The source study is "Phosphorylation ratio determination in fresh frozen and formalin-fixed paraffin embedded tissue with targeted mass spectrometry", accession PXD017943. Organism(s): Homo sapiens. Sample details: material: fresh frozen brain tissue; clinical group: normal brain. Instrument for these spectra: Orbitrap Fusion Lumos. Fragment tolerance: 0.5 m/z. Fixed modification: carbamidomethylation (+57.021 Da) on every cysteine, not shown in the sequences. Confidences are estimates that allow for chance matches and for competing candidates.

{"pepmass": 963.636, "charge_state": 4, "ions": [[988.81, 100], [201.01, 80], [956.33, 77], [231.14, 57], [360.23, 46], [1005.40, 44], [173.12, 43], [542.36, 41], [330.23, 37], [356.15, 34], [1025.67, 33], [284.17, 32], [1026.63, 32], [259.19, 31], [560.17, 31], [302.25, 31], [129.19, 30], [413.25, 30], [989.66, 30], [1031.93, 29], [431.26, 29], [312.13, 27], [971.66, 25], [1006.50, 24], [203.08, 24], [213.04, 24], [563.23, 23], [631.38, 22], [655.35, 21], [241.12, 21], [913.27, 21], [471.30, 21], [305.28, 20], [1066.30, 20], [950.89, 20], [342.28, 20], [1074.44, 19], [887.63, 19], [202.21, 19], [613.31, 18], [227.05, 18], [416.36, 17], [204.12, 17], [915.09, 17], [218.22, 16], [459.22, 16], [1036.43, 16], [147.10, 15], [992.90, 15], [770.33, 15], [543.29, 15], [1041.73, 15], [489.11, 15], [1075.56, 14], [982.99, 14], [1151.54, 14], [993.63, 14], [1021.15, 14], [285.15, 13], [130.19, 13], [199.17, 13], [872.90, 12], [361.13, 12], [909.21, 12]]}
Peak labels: nothing assigned
Best candidate: no reliable match
Neutral mass: 3850.515 Da